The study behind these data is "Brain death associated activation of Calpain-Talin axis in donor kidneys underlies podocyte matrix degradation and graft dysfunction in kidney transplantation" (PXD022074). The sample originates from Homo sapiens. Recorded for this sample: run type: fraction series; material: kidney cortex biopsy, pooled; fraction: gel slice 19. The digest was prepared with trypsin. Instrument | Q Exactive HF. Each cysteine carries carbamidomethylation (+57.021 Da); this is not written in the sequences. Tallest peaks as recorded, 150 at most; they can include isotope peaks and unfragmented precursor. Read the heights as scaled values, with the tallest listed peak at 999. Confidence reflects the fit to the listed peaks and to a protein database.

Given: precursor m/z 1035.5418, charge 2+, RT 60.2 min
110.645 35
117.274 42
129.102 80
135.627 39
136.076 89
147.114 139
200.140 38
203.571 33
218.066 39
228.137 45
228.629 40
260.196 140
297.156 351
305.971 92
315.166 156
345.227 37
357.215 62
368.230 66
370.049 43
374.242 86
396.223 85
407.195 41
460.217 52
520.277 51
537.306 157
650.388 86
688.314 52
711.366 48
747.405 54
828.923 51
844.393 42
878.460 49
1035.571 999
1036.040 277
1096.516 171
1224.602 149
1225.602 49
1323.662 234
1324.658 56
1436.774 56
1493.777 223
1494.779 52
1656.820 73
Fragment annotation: {"147.114": "y1", "260.196": "y2", "374.242": "y3", "537.306": "y4", "650.388": "y5", "1096.516": "y9", "1224.602": "y10", "1323.662": "y11", "1436.774": "y12", "1493.777": "y13", "1656.820": "y14", "828.923": "y14²⁺", "878.460": "y15²⁺", "228.137": "b3", "315.166": "b4", "747.405": "b8", "129.102": "y1-H2O", "357.215": "y3-NH3", "520.277": "y4-NH3", "297.156": "b4-H2O", "396.223": "b5-H2O", "200.140": "a3", "407.195": "int. SVYG", "136.076": "imm(Y)", "1225.602": "y10 isotope", "1324.658": "y11 isotope", "1494.779": "y13 isotope"}
Peptide: AGVSVYGIVKDSEDIYNLK
Probability: 99%
Runners-up: -
Modifications: none
Error: +0.5 ppm
Bonds covered: 13 of 18
Species: Homo sapiens
Stretches of unproven order: A1-V3, D11-D14